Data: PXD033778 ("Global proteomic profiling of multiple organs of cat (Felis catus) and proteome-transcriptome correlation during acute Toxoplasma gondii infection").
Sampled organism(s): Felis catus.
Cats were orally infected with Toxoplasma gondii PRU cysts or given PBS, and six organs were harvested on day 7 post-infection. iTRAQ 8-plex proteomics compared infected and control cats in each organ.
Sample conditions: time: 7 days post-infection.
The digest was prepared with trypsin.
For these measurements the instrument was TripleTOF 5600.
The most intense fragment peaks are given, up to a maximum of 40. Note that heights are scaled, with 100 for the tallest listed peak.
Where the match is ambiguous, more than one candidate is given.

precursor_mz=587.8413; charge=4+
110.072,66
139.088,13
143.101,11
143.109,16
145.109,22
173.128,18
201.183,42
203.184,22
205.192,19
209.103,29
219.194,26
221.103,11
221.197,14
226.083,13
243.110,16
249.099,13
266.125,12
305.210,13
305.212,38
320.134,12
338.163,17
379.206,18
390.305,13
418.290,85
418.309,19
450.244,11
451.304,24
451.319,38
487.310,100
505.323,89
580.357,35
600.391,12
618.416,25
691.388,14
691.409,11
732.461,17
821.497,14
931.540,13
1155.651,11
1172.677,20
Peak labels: 451.319 [y1] | 580.357 [y2] | 821.497 [y4] | 418.290 [b1] | 505.323 [b2] | 618.416 [b3] | 732.461 [b4] | 931.540 [b6] | 1172.677 [b8] | 691.388 [y3-NH3] | 487.310 [b2-H2O] | 600.391 [b3-H2O] | 1155.651 [b8-NH3] | 390.305 [a1] | 209.103 [int(HA)] | 379.206 [int(LQH)] | 450.244 [int(ALQH)] | 110.072 [imm. H] | 305.210 [cleaved tag]
Peptide call: (+304.21)-ISINQALQHAFIQEK(+304.21) (near certain)
Mods: an iTRAQ 8-plex tag on the N-terminus and an iTRAQ 8-plex tag on K15 | Formula: C92[13C]14H174N28[15N]2O29 | Calculated mass: 2347.3473 Da | Backbone bonds with an ion: 9 of 14 | Taxon: Felis catus | Precursor neutral mass: 2347.336 Da